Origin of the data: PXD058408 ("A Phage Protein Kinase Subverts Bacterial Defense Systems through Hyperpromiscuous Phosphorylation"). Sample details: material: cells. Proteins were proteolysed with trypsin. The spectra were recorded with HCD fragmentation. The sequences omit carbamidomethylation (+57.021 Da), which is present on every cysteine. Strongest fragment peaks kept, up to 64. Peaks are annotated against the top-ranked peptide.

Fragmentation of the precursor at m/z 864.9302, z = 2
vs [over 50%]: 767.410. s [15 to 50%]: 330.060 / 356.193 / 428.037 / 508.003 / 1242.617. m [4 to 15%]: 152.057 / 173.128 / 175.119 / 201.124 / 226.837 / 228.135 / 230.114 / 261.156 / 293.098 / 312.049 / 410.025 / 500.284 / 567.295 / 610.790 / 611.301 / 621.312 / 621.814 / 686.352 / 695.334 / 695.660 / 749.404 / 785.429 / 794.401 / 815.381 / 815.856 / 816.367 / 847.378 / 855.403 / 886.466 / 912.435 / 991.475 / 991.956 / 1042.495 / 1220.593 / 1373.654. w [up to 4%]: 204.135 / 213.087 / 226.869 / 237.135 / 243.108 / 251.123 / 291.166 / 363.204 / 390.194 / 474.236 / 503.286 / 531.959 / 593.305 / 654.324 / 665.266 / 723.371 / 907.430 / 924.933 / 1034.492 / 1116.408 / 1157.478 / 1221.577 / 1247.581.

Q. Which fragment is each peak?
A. [(175.119, "y1"), (500.284, "y4"), (686.352, "y6"), (886.466, "y8"), (1242.617, "y11"), (621.814, "y11++"), (1373.654, "y12"), (228.135, "b2"), (356.193, "b3")]

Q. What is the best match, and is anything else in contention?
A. INQMPCVSLGEPVER
ID confidence: very high, 99%

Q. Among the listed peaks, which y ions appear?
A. y1, y4, y6, y8, y11 and y12.

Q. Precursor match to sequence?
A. The computed m/z is 864.9240; the error is therefore +7.2 ppm.

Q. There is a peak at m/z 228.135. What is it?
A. The annotation at m/z 228.135 is b2, which stands for the first 2 residues (IN), charge 1+.

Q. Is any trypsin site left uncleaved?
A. No missed cleavages.